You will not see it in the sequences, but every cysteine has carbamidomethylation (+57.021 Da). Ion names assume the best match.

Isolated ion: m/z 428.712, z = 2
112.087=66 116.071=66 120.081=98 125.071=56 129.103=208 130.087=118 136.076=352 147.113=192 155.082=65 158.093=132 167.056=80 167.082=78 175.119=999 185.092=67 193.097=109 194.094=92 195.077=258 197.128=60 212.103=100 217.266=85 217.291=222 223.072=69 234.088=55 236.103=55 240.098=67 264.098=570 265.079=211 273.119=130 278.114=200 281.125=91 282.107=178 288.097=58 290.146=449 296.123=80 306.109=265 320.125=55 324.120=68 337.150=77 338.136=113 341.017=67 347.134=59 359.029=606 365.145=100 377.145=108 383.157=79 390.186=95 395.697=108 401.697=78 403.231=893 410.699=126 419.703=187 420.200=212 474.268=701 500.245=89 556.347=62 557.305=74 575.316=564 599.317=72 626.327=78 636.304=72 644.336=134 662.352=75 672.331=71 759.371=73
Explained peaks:
| m/z | ion |
|---|---|
| 175.119 | y1 +R |
| 290.146 | y2 +D |
| 403.231 | y3 +L |
| 474.268 | y4 +A |
| 575.316 | y5 +T |
| 662.352 | y6 +S |
| 195.077 | b2 +N(-nh3)P |
| 282.107 | b3 +S |
| 383.157 | b4 +T |
| 158.093 | y1-NH3 |
| 273.119 | y2-NH3 |
| 557.305 | y5-H2O |
| 644.336 | y6-H2O |
| 264.098 | b3-H2O |
| 265.079 | b3-NH3 |
| 365.145 | b4-H2O |
| 167.082 | a2 |
| 419.703 | precursor-H2O^2 |
| 420.200 | precursor-NH3^2 |
| 185.092 | PS internal |
| 112.087 | imm(R-NH3) |
First choice: N(-nh3)PSTALDR
Confidence: 75%
Alternatives: something unlisted (prob. 25%)

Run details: The study covers Homo sapiens and Mus musculus. The peptides result from digestion with trypsin. Peptides were fragmented with HCD.